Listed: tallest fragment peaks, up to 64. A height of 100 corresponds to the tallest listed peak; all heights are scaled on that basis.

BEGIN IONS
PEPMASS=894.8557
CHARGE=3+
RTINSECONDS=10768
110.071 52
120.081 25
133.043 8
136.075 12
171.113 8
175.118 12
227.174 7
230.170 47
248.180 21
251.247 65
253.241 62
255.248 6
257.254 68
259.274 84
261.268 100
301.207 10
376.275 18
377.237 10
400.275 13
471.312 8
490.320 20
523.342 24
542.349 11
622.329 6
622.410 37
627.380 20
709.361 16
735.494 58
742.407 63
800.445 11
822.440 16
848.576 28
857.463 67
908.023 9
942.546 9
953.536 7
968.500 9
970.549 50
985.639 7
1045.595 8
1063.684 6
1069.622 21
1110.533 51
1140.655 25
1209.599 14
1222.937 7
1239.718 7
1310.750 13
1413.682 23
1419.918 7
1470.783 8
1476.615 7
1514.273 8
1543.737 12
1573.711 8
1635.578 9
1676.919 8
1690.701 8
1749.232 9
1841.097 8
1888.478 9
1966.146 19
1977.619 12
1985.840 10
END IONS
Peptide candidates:
1) [+229.1629]-AVAANGSGLVAVAC[+57.0215]INHIIVFK[+229.1629] | confident
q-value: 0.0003
Taxon: Mytilus galloprovincialis
Measured neutral mass: 2681.545 Da
Labelled peaks: imm(H) (110.071) | imm(F) (120.081) | imm(C(cam)) (133.043) | cleaved tag (230.170) | b1+ (301.207) | y1+ (376.275) | b2+ (400.275) | b3+ (471.312) | y2+ (523.342) | b4+ (542.349) | y3+ (622.410) | y4+ (735.494) | b7+ (800.445) | y5+ (848.576) | b8+ (857.463) | b9+ (970.549) | y6+ (985.639) | b10+ (1069.622) | b11+ (1140.655) | b12+ (1239.718) | b13+ (1310.750) | b14+ (1470.783)

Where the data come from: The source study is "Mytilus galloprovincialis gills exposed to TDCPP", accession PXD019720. Organism(s): Mytilus galloprovincialis. Digestion was done with trypsin. Data acquired on LTQ Orbitrap Elite.